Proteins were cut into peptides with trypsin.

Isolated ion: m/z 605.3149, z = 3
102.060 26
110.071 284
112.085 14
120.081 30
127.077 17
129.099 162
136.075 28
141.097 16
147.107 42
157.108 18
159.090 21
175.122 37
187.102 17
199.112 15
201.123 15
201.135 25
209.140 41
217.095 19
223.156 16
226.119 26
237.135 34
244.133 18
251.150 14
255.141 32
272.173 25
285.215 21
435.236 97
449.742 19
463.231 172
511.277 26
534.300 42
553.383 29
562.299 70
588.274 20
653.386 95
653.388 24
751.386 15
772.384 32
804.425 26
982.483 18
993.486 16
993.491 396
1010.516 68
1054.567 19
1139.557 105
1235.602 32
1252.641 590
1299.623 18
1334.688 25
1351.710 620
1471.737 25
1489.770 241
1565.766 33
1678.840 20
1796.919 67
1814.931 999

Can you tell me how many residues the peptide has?
15 residues in total.

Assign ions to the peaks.
* 272.17 = y2+
* 653.39 = y5+
* 1010.52 = y8+
* 1139.56 = y9+
* 1252.64 = y10+
* 1351.71 = y11+
* 463.23 = b4+
* 562.30 = b5+
* 804.43 = b7+
* 157.11 = y1-H2O+
* 751.39 = y6-NH3+
* 993.49 = y8-NH3+
* 1334.69 = y11-NH3+
* 1471.74 = y12-NH3+
* 435.24 = a4+
* 209.14 = int(HV-CO)
* 223.16 = int(IH-CO)
* 226.12 = int(PQ)
* 237.14 = int(HV)
* 251.15 = int(IH)
* 110.07 = immonium H

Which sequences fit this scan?
(pyro)-QTIHVLEQNDRPQPR (very high)

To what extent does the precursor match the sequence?
From the calculated m/z, 605.3150, an error of -0.1 ppm follows.

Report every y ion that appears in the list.
y2, y5, y8, y9, y10 and y11.